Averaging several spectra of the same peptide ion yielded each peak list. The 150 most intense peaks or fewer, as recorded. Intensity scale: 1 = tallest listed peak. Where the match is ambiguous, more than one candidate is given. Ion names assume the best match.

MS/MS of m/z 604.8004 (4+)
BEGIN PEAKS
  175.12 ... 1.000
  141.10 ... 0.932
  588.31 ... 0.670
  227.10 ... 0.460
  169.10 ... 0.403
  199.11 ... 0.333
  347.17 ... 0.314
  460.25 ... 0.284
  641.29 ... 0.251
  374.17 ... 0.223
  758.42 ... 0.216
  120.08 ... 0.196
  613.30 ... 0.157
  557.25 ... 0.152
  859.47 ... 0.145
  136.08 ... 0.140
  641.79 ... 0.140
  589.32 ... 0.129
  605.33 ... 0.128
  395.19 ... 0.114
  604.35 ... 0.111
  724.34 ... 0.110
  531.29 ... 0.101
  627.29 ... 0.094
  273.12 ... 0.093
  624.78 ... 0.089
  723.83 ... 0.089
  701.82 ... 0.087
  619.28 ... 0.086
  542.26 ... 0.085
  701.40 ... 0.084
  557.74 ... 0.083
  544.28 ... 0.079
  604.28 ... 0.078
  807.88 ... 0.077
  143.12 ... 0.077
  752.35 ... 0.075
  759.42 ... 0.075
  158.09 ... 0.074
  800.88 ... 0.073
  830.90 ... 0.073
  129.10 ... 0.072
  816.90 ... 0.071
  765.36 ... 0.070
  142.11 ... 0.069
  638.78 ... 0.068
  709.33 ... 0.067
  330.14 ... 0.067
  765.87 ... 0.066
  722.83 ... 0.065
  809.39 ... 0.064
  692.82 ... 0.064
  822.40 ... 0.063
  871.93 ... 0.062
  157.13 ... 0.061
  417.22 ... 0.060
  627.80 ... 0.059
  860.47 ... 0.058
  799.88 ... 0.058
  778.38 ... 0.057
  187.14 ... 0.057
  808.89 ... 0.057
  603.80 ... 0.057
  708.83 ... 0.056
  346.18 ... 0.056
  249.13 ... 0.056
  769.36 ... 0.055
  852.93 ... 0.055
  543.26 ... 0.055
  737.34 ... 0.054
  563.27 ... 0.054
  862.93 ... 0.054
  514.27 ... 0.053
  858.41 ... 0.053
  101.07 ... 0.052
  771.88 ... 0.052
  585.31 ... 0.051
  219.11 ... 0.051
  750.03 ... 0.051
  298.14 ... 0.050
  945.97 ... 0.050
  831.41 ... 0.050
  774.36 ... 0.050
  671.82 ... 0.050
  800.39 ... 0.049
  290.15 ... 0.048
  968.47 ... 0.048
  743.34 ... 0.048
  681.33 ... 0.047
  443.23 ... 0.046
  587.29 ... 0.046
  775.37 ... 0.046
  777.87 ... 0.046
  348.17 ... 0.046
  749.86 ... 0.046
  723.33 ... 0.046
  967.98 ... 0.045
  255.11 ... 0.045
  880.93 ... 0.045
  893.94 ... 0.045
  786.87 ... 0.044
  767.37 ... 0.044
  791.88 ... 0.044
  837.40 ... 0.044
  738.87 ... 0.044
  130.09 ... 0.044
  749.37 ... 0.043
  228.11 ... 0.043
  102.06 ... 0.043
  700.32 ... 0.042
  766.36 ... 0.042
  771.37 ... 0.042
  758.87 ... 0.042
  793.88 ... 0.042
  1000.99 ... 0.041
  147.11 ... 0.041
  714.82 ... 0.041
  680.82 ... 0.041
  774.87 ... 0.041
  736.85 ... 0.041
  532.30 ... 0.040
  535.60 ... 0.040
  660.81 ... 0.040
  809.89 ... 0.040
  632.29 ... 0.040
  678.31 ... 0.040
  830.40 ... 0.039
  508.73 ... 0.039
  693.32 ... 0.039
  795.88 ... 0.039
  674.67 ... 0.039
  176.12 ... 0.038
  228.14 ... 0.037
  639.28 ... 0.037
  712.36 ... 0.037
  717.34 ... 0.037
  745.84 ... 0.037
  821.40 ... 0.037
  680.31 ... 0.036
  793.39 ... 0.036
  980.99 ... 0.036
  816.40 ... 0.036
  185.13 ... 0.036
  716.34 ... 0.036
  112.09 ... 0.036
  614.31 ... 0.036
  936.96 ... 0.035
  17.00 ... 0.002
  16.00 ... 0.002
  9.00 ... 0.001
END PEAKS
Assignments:
| m/z | ion |
|---|---|
| 175.12 | y1 +R |
| 290.15 | y2 +D |
| 347.17 | y3 +G |
| 460.25 | y4 +L |
| 531.29 | y5 +A |
| 588.31 | y6 +G |
| 701.40 | y7 +L |
| 758.42 | y8 +G |
| 859.47 | y9 +T |
| 745.84 | y14²⁺ |
| 169.10 | b2 +PA |
| 395.19 | b4 +PE |
| 542.26 | b5 +F |
| 613.30 | b6 +A |
| 158.09 | y1-NH3 |
| 273.12 | y2-NH3 |
| 330.14 | y3-NH3 |
| 443.23 | y4-NH3 |
| 514.27 | y5-NH3 |
| 736.85 | y14-H2O²⁺ |
| 737.34 | y14-NH3²⁺ |
| 793.39 | y15-H2O²⁺ |
| 793.88 | y15-NH3²⁺ |
| 893.94 | y17-NH3²⁺ |
| 141.10 | a2 |
| 585.31 | a6 |
| 157.13 | internal AL-CO |
| 185.13 | internal AL |
| 199.11 | internal PE-CO |
| 219.11 | internal FA |
| 227.10 | internal PE |
| 228.14 | internal GLG |
| 298.14 | internal APE |
| 374.17 | internal PEF |
| 544.28 | internal PEFAV |
| 102.06 | Imm-E |
| 112.09 | Imm-R-NH3 |
| 120.08 | Imm-F |
| 136.08 | Imm-Y |
| 142.11 | a2 isotope |
| 176.12 | y1 isotope |
| 228.11 | internal PE isotope |
| 348.17 | y3 isotope |
| 532.30 | y5 isotope |
| 543.26 | b5 isotope |
| 589.32 | y6 isotope |
| 614.31 | b6 isotope |
| 759.42 | y8 isotope |
| 860.47 | y9 isotope |
What it could be:
* PAPEFAVTLSTEYLTGLGALGDR and a potassium ion in place of a proton (+37.956 Da), position not fixed by the fragments | 99%
Protein: Chemotaxis protein CheW (cheW, P0A964); Protein positions: 118-140; Species: Escherichia coli

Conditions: Sample from Escherichia coli. Tandem mass spectra were obtained by HCD.